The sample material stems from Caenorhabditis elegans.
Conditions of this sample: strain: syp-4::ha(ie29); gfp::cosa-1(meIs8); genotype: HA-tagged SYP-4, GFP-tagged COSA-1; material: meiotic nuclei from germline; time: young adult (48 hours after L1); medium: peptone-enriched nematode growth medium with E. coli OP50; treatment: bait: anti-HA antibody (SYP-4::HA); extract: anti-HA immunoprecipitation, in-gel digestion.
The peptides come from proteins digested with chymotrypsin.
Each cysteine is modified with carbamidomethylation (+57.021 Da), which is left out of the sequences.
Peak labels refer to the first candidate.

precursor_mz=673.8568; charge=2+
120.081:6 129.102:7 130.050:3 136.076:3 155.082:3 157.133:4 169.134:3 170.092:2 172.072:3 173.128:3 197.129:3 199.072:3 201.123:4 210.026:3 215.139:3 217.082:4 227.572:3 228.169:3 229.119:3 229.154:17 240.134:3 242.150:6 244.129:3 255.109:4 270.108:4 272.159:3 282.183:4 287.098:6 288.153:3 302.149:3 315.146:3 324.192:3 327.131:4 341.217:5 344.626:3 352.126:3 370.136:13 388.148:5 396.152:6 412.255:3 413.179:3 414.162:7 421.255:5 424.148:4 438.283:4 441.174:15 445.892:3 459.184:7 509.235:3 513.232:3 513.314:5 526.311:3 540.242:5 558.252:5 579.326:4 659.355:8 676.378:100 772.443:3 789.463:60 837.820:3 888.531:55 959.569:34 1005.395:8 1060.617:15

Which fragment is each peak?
{"y5+": 579.33, "y6+": 676.38, "y7+": 789.46, "y8+": 888.53, "y9+": 959.57, "y10+": 1060.62, "b3+": 287.10, "b4+": 388.15, "b5+": 459.18, "b6+": 558.25, "y6-NH3+": 659.36, "y7-NH3+": 772.44, "b4-H2O+": 370.14, "b5-H2O+": 441.17, "b6-H2O+": 540.24, "int. GN": 172.07, "int. TAV": 272.16, "int. LPA": 282.18, "int. PALR": 438.28, "imm Y": 136.08}

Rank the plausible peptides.
DGNTAVLPALRGY - very high

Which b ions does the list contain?
b3, b4, b5 and b6.

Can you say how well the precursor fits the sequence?
Calculated m/z: 673.8568; error: 0.0 ppm.

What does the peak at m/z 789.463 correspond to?
m/z 789.463 is identified as y7+, representing the last 7 residues (LPALRGY), charge 1+.

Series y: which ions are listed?
y5, y6, y7, y8, y9 and y10.